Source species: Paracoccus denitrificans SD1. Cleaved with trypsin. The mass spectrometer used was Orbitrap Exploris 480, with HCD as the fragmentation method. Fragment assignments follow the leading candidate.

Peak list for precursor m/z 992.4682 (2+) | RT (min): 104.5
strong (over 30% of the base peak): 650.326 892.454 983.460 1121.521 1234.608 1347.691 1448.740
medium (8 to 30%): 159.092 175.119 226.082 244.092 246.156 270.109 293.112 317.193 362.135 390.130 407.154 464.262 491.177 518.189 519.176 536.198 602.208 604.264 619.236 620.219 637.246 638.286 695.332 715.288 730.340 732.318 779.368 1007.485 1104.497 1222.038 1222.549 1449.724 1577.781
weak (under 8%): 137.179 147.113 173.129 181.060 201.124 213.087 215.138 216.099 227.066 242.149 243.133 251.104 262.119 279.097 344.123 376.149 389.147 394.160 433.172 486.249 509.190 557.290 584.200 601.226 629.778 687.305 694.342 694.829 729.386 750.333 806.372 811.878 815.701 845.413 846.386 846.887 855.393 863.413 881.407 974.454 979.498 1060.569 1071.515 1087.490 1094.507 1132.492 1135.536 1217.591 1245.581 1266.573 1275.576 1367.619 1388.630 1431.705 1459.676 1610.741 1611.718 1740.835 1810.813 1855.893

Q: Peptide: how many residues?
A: It has 17 residues.

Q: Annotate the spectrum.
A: {"y1+ +R": 175.119, "y2+ +A": 246.156, "y3+ +A": 317.193, "y4+ +F": 464.262, "y6+ +GE": 650.326, "y7+ +E": 779.368, "y8+ +L": 892.454, "y9+ +D": 1007.485, "y10+ +N": 1121.521, "y11+ +L": 1234.608, "y12+ +L": 1347.691, "y13+ +T": 1448.740, "y14+ +E": 1577.781, "y15+ +Y": 1740.835, "b2+ +QD": 244.092, "b3+ +Y": 407.154, "b4+ +E": 536.198, "b5+ +T": 637.246, "b6+ +L": 750.333, "b7+ +L": 863.413, "y10-NH3+": 1104.497, "y13-NH3+": 1431.705, "b2-H2O+": 226.082, "b2-NH3+": 227.066, "b3-H2O+": 389.147, "b3-NH3+": 390.130, "b4-H2O+": 518.189, "b4-NH3+": 519.176, "b5-H2O+": 619.236, "b5-NH3+": 620.219, "b6-H2O+": 732.318, "b7-NH3+": 846.386, "a2+": 216.099, "prec-H2O++": 983.460, "int. TL": 215.138, "int. LE": 243.133, "int. DY-CO": 251.104, "int. DY": 279.097, "int. YE": 293.112, "int. YET-H2O": 376.149, "int. YET": 394.160, "int. DYET": 509.190}

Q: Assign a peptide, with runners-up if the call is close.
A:
1. QDYETLLNDLEGEFAAR [99%]

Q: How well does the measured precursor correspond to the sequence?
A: The calculated m/z is 992.4684, so the error is -0.2 ppm.

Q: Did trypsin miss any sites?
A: Zero.

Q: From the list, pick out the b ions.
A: b2, b3, b4, b5, b6 and b7.

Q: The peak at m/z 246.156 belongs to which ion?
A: At m/z 246.156: y2+, corresponding to the last 2 residues (AR), charge 1+.